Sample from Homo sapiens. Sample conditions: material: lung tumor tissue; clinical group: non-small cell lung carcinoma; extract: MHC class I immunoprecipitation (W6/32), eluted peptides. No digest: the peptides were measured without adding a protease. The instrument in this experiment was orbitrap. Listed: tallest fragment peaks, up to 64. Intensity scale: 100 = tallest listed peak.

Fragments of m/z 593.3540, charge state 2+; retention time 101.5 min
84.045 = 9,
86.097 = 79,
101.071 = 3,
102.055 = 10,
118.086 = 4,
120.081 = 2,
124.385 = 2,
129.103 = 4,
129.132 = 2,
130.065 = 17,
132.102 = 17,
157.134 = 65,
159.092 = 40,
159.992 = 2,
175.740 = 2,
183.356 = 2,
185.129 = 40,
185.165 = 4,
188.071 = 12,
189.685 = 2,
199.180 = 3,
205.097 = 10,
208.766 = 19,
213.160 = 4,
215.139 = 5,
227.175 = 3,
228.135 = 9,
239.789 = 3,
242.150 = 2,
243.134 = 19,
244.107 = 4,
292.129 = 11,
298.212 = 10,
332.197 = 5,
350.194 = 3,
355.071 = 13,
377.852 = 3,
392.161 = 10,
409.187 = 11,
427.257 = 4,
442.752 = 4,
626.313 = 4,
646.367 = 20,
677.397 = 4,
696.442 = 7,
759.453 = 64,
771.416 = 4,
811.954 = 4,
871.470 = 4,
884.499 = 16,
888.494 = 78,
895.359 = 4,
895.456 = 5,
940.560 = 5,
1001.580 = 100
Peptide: ALLEIRPFQV
Probability correct: 99%
Modifications: none | Molecular formula: C56H92N14O14 | Error: +1.4 ppm | Explained intensity: 69% | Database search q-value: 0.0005 | Neutral mass: 1184.693 Da | Order taken from the database: A1-L2, P7-F8
Peak assignments: Imm-E-H2O = 84.05 | Imm-L/I = 86.10 | Imm-Q = 101.07 | Imm-E = 102.06 | y1 = 118.09 | Imm-F = 120.08 | a2 = 157.13 | b2 = 185.13 | int(LL-CO) = 199.18 | int(LE-CO) = 215.14 | int(LL) = 227.18 | y2-H2O = 228.14 | int(LE) = 243.13 | b3 = 298.21 | b4 = 427.26 | y5 = 646.37 | b6 = 696.44 | y6 = 759.45 | y7-NH3 = 871.47 | y7 = 888.49 | b8 = 940.56 | y8 = 1001.58